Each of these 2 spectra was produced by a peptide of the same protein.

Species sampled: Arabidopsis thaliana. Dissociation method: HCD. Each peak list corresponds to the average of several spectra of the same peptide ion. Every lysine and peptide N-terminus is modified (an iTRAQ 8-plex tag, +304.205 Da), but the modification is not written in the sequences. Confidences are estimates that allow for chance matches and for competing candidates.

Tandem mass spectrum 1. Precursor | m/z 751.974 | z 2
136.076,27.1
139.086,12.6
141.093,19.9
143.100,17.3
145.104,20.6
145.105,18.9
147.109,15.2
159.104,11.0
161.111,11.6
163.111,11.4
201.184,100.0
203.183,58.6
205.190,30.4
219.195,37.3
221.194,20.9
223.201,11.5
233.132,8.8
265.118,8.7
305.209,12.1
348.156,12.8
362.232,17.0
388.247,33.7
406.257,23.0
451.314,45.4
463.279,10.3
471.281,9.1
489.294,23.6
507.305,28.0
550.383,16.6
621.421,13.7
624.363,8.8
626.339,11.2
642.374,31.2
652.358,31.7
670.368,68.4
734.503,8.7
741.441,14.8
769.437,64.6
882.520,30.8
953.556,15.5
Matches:
* TTYVLAVK 0.99
Marked peaks:
136.076,27.1 "imm(Y)"
139.086,12.6 "?"
141.093,19.9 "?"
143.100,17.3 "?"
145.104,20.6 "?"
145.105,18.9 "?"
147.109,15.2 "?"
159.104,11.0 "?"
161.111,11.6 "?"
163.111,11.4 "?"
201.184,100.0 "?"
203.183,58.6 "?"
205.190,30.4 "?"
219.195,37.3 "?"
221.194,20.9 "?"
223.201,11.5 "?"
233.132,8.8 "?"
265.118,8.7 "TY internal"
305.209,12.1 "intact tag"
348.156,12.8 "?"
362.232,17.0 "?"
388.247,33.7 "?"
406.257,23.0 "b1"
451.314,45.4 "y1"
463.279,10.3 "?"
471.281,9.1 "?"
489.294,23.6 "b2-H2O"
507.305,28.0 "b2"
550.383,16.6 "y2"
621.421,13.7 "y3"
624.363,8.8 "?"
626.339,11.2 "?"
642.374,31.2 "a3"
652.358,31.7 "b3-H2O"
670.368,68.4 "b3"
734.503,8.7 "y4"
741.441,14.8 "a4"
769.437,64.6 "b4"
882.520,30.8 "b5"
953.556,15.5 "b6"

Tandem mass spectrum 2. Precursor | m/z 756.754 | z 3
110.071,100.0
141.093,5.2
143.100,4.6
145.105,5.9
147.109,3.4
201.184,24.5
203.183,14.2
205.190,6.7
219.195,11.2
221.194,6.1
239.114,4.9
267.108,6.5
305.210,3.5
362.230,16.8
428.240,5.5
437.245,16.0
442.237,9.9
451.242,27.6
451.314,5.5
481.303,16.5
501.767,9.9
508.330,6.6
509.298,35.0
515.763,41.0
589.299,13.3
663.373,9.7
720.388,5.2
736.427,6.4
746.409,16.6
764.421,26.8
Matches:
* GFPGTHEFLLLDEGK 0.99
Marked peaks:
110.071,100.0 "imm(H)"
141.093,5.2 "?"
143.100,4.6 "?"
145.105,5.9 "?"
147.109,3.4 "?"
201.184,24.5 "?"
203.183,14.2 "?"
205.190,6.7 "?"
219.195,11.2 "?"
221.194,6.1 "?"
239.114,4.9 "TH internal"
267.108,6.5 "HE internal"
305.210,3.5 "intact tag"
362.230,16.8 "b1"
428.240,5.5 "?"
437.245,16.0 "?"
442.237,9.9 "b6-H2O^2"
451.242,27.6 "b6^2"
451.314,5.5 "y1"
481.303,16.5 "a2"
501.767,9.9 "?"
508.330,6.6 "?"
509.298,35.0 "b2"
515.763,41.0 "b7^2"
589.299,13.3 "b8^2"
663.373,9.7 "b4"
720.388,5.2 "?"
736.427,6.4 "a5"
746.409,16.6 "b5-H2O"
764.421,26.8 "b5"

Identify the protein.
Sedoheptulose-1,7-bisphosphatase, chloroplastic (At3g55800, P46283).

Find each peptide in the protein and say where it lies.
TTYVLAVK (223-230), GFPGTHEFLLLDEGK (231-245).

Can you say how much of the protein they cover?
23 of its 393 residues (6%).